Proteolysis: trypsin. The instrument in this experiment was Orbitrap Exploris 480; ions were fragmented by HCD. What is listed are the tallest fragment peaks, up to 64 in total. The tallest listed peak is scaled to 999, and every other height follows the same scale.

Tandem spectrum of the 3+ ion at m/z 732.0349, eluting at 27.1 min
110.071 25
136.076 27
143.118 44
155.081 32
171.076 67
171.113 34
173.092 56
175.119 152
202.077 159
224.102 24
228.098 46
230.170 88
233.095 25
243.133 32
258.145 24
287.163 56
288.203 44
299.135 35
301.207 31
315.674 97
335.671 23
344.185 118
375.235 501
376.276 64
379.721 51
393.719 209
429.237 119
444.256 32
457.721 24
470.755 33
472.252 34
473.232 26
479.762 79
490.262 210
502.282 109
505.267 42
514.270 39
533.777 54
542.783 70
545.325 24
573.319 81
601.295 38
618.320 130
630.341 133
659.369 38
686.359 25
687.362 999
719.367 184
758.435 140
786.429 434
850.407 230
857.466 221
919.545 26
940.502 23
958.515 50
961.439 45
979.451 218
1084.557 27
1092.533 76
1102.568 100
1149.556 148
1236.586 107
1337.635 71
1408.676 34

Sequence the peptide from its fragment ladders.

The neutral mass of the precursor (m/z 732.0349, 3+) is 2193.083 Da.

y ions, from the C-terminus, starting at water plus a proton (19.018):
y1 175.119: +156.101 = R
y2 288.203: +113.084 = L/I
y3 375.235: +87.032 = S
y4 490.262: +115.027 = tentatively D
y5 618.320: +128.058 = Q
y6 719.367: +101.047 = T
y7 850.407: +131.040 = M
y8 979.451: +129.044 = E
y9 1092.533: +113.082 = L/I
y10 1149.556: +57.023 = G
y11 1236.586: +87.030 = S
y12 1337.635: +101.049 = T
y13 1408.676: +71.041 = A
End of the y ladder to MH+: 785.41 = a gap that this step does not resolve

b fragments, read from the N-terminus, starting with one proton (1.007):
b1 301.207: +300.200 = A with the terminal +229.16
b3 502.282: +201.075 = a gap consistent with N + S
b4 573.319: +71.037 = A
b5 630.341: +57.022 = G
b6 687.362: +57.021 = G
b7 786.429: +99.067 = V
b8 857.466: +71.037 = A
b9 958.515: +101.049 = T
b11 1102.568: +144.053 = a gap consistent with G + S

These singly charged ions give only part of the sequence: (tmt)-A(201.075 Da)AGGVATSGLEMTQ(115.027 Da)SLR. Read L as L or I.

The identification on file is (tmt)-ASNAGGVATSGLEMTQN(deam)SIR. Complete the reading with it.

- SN: calculated 201.075, observed 201.075
- N(deam): calculated 115.027, observed 115.027
Total: 2193.090 Da calculated, 2193.083 Da from the precursor.

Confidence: 99%
Assigned peaks: 143.118 = int. VA-CO | 155.081 = int. AT-H2O | 171.113 = int. VA | 173.092 = int. AT | 175.119 = y1 | 230.170 = intact tag | 233.095 = int. MT | 243.133 = int. LE | 258.145 = int. SGL | 288.203 = y2 | 301.207 = b1 | 375.235 = y3 | 472.252 = y4-H2O | 473.232 = y4-NH3 | 490.262 = y4 | 502.282 = b3 | 545.325 = a4 | 573.319 = b4 | 601.295 = y5-NH3 | 618.320 = y5 | 630.341 = b5 | 659.369 = a6 | 687.362 = b6 | 719.367 = y6 | 758.435 = a7 | 786.429 = b7 | 850.407 = y7 | 857.466 = b8 | 940.502 = b9-H2O | 958.515 = b9 | 961.439 = y8-H2O | 979.451 = y8 | 1084.557 = b11-H2O | 1092.533 = y9 | 1102.568 = b11 | 1149.556 = y10 | 1236.586 = y11 | 1337.635 = y12 | 1408.676 = y13